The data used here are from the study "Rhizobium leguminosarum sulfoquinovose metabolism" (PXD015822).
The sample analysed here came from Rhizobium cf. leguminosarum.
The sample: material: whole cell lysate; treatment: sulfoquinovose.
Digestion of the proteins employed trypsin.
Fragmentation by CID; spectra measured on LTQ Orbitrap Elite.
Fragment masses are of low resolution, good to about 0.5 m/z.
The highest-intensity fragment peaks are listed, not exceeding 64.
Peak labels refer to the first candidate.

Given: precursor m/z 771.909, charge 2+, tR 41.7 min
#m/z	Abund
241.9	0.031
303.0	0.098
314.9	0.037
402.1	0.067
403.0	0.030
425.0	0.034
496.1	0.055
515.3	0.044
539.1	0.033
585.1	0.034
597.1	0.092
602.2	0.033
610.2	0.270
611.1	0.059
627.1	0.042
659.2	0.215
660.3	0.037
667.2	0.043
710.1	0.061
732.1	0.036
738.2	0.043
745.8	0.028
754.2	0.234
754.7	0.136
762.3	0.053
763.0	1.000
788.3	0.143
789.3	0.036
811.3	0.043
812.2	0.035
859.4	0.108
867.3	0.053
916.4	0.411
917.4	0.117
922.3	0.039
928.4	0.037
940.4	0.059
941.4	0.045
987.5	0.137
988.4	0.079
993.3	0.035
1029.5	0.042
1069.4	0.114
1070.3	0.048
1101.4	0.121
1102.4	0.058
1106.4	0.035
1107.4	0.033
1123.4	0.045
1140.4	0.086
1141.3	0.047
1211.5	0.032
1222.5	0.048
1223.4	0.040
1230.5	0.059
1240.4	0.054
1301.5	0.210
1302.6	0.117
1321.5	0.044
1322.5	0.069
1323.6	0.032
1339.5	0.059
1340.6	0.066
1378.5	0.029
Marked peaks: 303.0 is y3+ +VGK | 402.1 is y4+ +V | 515.3 is y5+ +I | 602.2 is y6+ +S | 659.2 is y7+ +G | 788.3 is y8+ +E | 859.4 is y9+ +A | 916.4 is y10+ +G | 987.5 is y11+ +A | 1101.4 is y12+ +N | 1230.5 is y13+ +E | 1301.5 is y14+ +A | 241.9 is b2+ +QI | 627.1 is b6+ | 1240.4 is b13+ | 1339.5 is b14+ +V | 425.0 is b4-NH3+ | 539.1 is b5-NH3+ | 610.2 is b6-NH3+ | 667.2 is b7-NH3+ | 738.2 is b8-NH3+ | 867.3 is b9-NH3+ | 1123.4 is b12-H2O+ | 1222.5 is b13-H2O+ | 1321.5 is b14-H2O+ | 1322.5 is b14-NH3+ | 763.0 is precursor-H2O++ | 611.1 is b6-NH3+ iso1 | 660.3 is y7+ iso1 | 789.3 is y8+ iso1 | 917.4 is y10+ iso1 | 988.4 is y11+ iso1 | 1102.4 is y12+ iso1 | 1302.6 is y14+ iso1 | 1323.6 is b14-NH3+ iso1
Candidate peptides: {"QIAENAGAEGSIVVGK": 0.95}
Modifications: none; Molecular formula: C65H111N19O24; Precursor neutral mass: 1541.803 Da; Residues whose order the peaks leave open: Q1-I2, G15-K16